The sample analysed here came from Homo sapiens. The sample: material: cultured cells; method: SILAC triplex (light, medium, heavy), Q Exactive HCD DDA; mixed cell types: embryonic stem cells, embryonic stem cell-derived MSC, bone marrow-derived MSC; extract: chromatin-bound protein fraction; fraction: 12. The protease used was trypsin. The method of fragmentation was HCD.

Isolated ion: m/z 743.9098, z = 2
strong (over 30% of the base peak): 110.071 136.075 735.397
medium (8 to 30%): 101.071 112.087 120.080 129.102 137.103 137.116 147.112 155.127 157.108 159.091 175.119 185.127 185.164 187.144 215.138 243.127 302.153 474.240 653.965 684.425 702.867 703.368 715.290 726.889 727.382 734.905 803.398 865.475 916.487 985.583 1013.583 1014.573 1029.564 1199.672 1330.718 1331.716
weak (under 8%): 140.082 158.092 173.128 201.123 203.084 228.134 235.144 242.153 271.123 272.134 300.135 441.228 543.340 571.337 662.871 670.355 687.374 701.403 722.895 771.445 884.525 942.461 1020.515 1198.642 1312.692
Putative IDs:
  RMAVILSLEQGNR | very high, 99%
Modified residues: none; Formula: C62H111N21O19S; Share of listed intensity explained: 49%; Observed mass: 1485.805 Da; Residues whose order the peaks leave open: A3-V4, Q10-G11
Annotation:
y1 175.12
y4 474.24
y7 803.40
y8 916.49
y9 1029.56
y11 1199.67
y12 1330.72
b5 571.34
b6 684.43
b7 771.45
b8 884.53
b9 1013.58
b11 1198.64
b12 1312.69
y1-18 157.11
y1-17 158.09
y2-17 272.13
b2-17 271.12
b4-17 441.23
a5 543.34
a9 985.58
prec-18^2 734.91
prec-17^2 735.40
MAV internal 302.15
immonium Q 101.07
immonium R-17 112.09
y12 isotope 1331.72